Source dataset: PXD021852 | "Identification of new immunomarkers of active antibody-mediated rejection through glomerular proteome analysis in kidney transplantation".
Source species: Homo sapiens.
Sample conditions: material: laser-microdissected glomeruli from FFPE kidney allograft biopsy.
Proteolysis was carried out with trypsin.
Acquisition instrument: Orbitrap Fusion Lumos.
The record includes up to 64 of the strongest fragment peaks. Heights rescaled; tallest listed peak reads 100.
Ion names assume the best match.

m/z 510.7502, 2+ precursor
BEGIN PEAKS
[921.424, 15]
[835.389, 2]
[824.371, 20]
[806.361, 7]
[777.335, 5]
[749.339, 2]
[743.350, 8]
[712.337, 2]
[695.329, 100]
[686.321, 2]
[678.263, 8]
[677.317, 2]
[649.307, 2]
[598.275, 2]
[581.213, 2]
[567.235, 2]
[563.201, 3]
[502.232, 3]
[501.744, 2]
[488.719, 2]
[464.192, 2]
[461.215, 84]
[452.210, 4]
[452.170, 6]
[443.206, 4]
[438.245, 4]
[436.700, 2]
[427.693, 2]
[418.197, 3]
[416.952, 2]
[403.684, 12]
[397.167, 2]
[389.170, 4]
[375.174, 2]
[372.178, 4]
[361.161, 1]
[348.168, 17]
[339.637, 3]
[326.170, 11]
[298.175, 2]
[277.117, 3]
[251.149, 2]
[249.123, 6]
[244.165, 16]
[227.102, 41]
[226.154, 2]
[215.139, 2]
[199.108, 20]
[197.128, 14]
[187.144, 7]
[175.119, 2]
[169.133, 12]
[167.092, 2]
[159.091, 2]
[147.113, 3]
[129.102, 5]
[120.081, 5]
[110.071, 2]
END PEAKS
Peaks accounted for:
147.113: y1+
244.165: y2+
438.245: y3+
598.275: y4+
695.329: y5+
348.168: y5++
824.371: y6+
921.424: y7+
461.215: y7++
197.128: b2+
326.170: b3+
777.335: b6+
389.170: b6++
129.102: y1-H2O+
226.154: y2-H2O+
806.361: y6-H2O+
403.684: y6-H2O++
452.210: y7-H2O++
169.133: a2+
298.175: a3+
749.339: a6+
501.744: parent-H2O++
502.232: parent-NH3++
199.108: int(PE-CO)
227.102: int(PE)
452.170: int(PC(cam)H(cam))
581.213: int(EPC(cam)H(cam))
678.263: int(PEPC(cam)H(cam))
110.071: Imm-H
Leading candidate: VPEPC(cam)H(cam)PK [0.90]
Chemical formula: C44H69N13O13S | Theoretical neutral mass: 1019.4859 Da | Precursor error: -0.0 ppm | Backbone bonds with an ion: 7 of 7 | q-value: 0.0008 | Order taken from the database: none